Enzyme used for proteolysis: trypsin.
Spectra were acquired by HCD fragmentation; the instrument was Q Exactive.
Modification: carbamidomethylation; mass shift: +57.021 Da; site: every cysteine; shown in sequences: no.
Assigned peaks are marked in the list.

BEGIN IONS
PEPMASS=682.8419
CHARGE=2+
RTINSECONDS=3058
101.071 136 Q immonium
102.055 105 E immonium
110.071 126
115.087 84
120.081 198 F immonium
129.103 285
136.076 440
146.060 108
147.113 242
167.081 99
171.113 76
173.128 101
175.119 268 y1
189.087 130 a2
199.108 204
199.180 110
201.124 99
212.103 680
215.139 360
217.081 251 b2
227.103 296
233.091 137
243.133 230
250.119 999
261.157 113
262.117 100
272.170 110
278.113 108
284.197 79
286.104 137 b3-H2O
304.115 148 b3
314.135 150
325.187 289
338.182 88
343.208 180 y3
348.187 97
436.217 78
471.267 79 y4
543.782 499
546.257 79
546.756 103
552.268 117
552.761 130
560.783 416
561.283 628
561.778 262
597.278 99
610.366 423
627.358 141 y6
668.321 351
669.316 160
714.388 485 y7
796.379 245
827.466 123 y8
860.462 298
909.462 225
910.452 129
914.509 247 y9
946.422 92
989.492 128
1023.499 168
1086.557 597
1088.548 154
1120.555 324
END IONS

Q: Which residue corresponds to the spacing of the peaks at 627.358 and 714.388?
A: A residue mass of 87.032, that of serine (S), matches the observed gap of 87.030.

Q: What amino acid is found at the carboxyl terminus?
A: That is arginine (R).

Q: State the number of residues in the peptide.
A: The peptide has 13 residues.

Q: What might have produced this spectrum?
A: SESFSISGVQPAR
Assignment confidence: secure